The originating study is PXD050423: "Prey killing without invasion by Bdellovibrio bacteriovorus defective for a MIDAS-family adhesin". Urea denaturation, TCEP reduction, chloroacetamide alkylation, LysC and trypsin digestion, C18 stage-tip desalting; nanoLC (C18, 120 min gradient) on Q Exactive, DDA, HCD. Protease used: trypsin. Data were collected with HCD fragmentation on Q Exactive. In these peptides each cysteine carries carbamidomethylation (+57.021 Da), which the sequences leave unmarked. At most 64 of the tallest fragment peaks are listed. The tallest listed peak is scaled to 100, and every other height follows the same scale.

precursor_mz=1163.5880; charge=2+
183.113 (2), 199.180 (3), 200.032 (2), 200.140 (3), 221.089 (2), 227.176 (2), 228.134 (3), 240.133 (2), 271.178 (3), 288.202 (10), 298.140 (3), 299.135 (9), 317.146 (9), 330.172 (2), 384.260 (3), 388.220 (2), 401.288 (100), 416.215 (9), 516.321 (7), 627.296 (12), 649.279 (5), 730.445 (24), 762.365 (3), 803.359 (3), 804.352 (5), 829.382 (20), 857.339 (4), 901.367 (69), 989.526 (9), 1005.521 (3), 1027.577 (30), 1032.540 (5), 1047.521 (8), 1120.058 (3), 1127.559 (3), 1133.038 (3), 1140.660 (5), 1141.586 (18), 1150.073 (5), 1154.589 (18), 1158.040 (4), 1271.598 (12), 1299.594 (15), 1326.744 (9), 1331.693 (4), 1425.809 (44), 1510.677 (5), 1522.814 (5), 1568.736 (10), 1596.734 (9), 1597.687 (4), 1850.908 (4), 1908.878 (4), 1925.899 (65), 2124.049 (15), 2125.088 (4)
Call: STQVYGQDVWLPAETLDLIR with a sodium ion in place of a proton (+21.982 Da); the site is not settled, probable, 90%
Peak assignments:
183.113 2 unassigned
199.180 3 int LI-28
200.032 2 unassigned
200.140 3 int QV-28
221.089 2 unassigned
227.176 2 int LI
228.134 3 int QV
240.133 2 unassigned
271.178 3 y2-17
288.202 10 y2
298.140 3 int PAE
299.135 9 b3-18
317.146 9 b3
330.172 2 unassigned
384.260 3 y3-17
388.220 2 a4
401.288 100 y3
416.215 9 b4
516.321 7 y4
627.296 12 int PAETLD
649.279 5 unassigned
730.445 24 y6
762.365 3 unassigned
803.359 3 unassigned
804.352 5 unassigned
829.382 20 unassigned
857.339 4 unassigned
901.367 69 b8
989.526 9 unassigned
1005.521 3 y17^2
1027.577 30 y9
1032.540 5 unassigned
1047.521 8 unassigned
1120.058 3 unassigned
1127.559 3 unassigned
1133.038 3 unassigned
1140.660 5 y10
1141.586 18 unassigned
1150.073 5 unassigned
1154.589 18 parent-18^2
1158.040 4 unassigned
1271.598 12 a11
1299.594 15 b11
1326.744 9 y11
1331.693 4 unassigned
1425.809 44 y12
1510.677 5 unassigned
1522.814 5 unassigned
1568.736 10 a14
1596.734 9 b14
1597.687 4 unassigned
1850.908 4 unassigned
1908.878 4 b17-17
1925.899 65 b17
2124.049 15 unassigned
2125.088 4 unassigned